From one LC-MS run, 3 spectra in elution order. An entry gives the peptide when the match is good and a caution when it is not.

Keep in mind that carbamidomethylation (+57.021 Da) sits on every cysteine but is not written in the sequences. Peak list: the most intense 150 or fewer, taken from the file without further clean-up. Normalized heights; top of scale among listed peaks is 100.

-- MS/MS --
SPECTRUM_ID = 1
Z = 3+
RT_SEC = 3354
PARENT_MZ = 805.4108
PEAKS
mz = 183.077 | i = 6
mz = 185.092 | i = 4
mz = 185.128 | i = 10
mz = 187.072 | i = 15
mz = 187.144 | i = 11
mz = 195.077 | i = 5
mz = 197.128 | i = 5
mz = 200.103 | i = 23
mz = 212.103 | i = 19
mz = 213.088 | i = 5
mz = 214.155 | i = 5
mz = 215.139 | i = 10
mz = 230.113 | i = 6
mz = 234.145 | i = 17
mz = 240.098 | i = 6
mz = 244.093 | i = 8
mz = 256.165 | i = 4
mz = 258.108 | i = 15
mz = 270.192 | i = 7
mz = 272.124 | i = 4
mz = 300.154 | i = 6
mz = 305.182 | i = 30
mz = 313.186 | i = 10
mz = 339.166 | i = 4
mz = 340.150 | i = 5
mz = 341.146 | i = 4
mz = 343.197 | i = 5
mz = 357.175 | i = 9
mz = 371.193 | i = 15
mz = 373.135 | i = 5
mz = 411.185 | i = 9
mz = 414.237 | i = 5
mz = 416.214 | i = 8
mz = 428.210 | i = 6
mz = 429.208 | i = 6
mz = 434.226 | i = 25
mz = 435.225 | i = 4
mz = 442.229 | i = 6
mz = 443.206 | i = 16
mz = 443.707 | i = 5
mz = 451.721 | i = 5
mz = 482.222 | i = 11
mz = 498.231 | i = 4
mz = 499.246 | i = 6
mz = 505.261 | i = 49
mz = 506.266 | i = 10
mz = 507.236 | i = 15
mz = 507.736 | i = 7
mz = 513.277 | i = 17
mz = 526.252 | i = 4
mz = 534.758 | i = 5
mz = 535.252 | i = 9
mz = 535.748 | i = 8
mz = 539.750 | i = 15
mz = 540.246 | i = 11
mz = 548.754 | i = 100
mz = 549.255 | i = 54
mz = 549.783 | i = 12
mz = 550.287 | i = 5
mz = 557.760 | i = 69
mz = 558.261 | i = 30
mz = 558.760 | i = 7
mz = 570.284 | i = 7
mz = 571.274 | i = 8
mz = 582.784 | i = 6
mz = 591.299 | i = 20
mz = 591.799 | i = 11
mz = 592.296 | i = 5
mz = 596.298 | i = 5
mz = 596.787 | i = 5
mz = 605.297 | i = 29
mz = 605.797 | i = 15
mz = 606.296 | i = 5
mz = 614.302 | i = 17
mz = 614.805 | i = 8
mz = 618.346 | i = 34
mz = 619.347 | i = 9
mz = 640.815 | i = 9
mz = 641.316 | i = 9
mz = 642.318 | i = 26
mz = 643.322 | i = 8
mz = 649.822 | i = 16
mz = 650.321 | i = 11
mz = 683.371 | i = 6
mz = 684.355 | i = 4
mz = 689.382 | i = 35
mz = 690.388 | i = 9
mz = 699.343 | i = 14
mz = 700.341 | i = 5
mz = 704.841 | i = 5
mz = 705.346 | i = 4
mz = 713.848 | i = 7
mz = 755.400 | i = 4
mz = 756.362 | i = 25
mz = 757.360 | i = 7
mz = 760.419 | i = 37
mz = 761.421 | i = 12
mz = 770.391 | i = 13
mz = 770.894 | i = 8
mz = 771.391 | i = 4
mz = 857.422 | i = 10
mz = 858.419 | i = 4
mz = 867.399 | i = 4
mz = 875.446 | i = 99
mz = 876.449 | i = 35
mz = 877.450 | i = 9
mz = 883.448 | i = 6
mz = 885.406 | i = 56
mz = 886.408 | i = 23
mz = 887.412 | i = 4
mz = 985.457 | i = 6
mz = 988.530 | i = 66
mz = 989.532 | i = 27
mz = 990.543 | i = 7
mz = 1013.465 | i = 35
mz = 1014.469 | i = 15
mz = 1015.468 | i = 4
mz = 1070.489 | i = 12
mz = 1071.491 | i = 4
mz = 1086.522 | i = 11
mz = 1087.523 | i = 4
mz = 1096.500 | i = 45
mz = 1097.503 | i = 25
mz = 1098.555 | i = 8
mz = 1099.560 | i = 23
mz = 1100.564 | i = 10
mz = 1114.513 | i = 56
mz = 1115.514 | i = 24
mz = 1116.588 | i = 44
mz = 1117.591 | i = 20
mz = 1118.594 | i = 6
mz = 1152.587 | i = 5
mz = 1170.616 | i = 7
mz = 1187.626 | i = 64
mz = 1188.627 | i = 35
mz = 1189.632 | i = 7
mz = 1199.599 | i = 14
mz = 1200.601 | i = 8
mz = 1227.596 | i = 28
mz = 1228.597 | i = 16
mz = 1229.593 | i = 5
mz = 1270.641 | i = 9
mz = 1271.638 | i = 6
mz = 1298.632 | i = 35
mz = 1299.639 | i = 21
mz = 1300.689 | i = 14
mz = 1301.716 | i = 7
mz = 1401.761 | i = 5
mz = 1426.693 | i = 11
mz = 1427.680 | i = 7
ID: RLGGEEGGEQTLAQLDAAIAEASK, 0.99
Share of listed intensity explained: 86% | Order taken from the database: R1-L2, G3-E5, S23-K24
Assignments: 234.145 y2+, 305.182 y3+, 434.226 y4+, 505.261 y5+, 618.346 y6+, 689.382 y7+, 760.419 y8+, 875.446 y9+, 988.530 y10+, 1116.588 y11+, 1187.626 y12+, 1401.761 y14+, 270.192 b2+, 513.277 b5+, 642.318 b6+, 699.343 b7+, 756.362 b8+, 885.406 b9+, 443.206 b9++, 1013.465 b10+, 507.236 b10++, 1114.513 b11+, 557.760 b11++, 1227.596 b12+, 614.302 b12++, 1298.632 b13+, 649.822 b13++, 1426.693 b14+, 713.848 b14++, 770.391 b15++, 416.214 y4-H2O+, 1099.560 y11-NH3+, 867.399 b9-H2O+, 498.231 b10-H2O++, 1096.500 b11-H2O+, 548.754 b11-H2O++, 605.297 b12-H2O++, 640.815 b13-H2O++, 704.841 b14-H2O++, 1086.522 a11+, 1199.599 a12+, 1270.641 a13+, 185.128 LA internal, 187.072 GE internal, 187.144 TL-CO internal, 197.128 TL-H2O internal, 200.103 AQ internal, 212.103 QT-H2O internal, 215.139 TL internal, 230.113 QT internal, 240.098 EQ-H2O internal, 244.093 GGE internal, 256.165 AAI internal, 258.108 EQ internal, 272.124 AEA internal, 300.154 LDA internal, 313.186 LAQ internal, 343.197 QTL internal, 357.175 QLD internal, 371.193 LDAA internal, 373.135 GGEE internal, 414.237 QTLA internal, 428.210 AQLD internal, 435.225 y4+ isotope, 443.707 b9++ isotope, 506.266 y5+ isotope, 507.736 b10++ isotope, 549.255 b11-H2O++ isotope, 558.261 b11++ isotope, 558.760 b11++ 2nd isotope, 605.797 b12-H2O++ isotope, 606.296 b12-H2O++ 2nd isotope, 614.805 b12++ isotope, 619.347 y6+ isotope, 641.316 b13-H2O++ isotope, 643.322 b6+ isotope, 650.321 b13++ isotope, 690.388 y7+ isotope, 700.341 b7+ isotope, 705.346 b14-H2O++ isotope, 757.360 b8+ isotope, 761.421 y8+ isotope, 770.894 b15++ isotope, 771.391 b15++ 2nd isotope, 876.449 y9+ isotope, 877.450 y9+ 2nd isotope, 886.408 b9+ isotope, 887.412 b9+ 2nd isotope, 989.532 y10+ isotope, 990.543 y10+ 2nd isotope, 1014.469 b10+ isotope, 1015.468 b10+ 2nd isotope, 1087.523 a11+ isotope, 1097.503 b11-H2O+ isotope, 1100.564 y11-NH3+ isotope, 1115.514 b11+ isotope, 1117.591 y11+ isotope, 1118.594 y11+ 2nd isotope, 1188.627 y12+ isotope, 1189.632 y12+ 2nd isotope, 1200.601 a12+ isotope, 1228.597 b12+ isotope, 1229.593 b12+ 2nd isotope, 1271.638 a13+ isotope, 1299.639 b13+ isotope

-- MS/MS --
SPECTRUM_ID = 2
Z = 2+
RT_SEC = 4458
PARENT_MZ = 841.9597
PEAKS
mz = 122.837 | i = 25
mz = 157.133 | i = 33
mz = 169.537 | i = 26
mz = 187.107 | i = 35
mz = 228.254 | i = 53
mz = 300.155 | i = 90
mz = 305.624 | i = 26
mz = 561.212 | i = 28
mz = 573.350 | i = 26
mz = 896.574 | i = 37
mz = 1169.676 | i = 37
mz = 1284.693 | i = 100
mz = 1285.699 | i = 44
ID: IADVDGDTPLLWVLR, 0.90
Share of listed intensity explained: 66% | Order taken from the database: I1-D3, G6-T8, P9-L11, W12-R15
Assignments: 573.350 y4+, 896.574 y7+, 1169.676 y10+, 1284.693 y11+, 300.155 b3+, 157.133 a2+, 1285.699 y11+ isotope

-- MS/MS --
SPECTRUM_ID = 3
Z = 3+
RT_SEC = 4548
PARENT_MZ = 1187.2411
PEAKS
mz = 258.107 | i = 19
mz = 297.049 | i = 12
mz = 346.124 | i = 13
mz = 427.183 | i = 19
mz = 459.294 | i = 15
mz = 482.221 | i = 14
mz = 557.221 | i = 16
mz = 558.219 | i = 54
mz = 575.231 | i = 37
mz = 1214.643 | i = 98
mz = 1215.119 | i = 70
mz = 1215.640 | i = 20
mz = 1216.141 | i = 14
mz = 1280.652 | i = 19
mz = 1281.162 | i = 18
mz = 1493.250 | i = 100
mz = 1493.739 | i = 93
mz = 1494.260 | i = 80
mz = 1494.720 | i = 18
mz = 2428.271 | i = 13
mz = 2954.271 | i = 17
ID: TDEQTPAEEMPFEADDAAQEIEALKLEVAQLK, 0.60 / other, 0.40
Assignments: 459.294 y4+, 2428.271 y22+, 1214.643 y22++, 1493.250 y27++, 346.124 b3+, 575.231 b5+, 557.221 b5-H2O+, 427.183 PAEE internal

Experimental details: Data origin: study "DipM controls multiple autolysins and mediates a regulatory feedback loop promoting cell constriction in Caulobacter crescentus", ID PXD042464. Sample organism: Caulobacter vibrioides. The digest was prepared with trypsin. Instrument: Q Exactive Plus, HCD.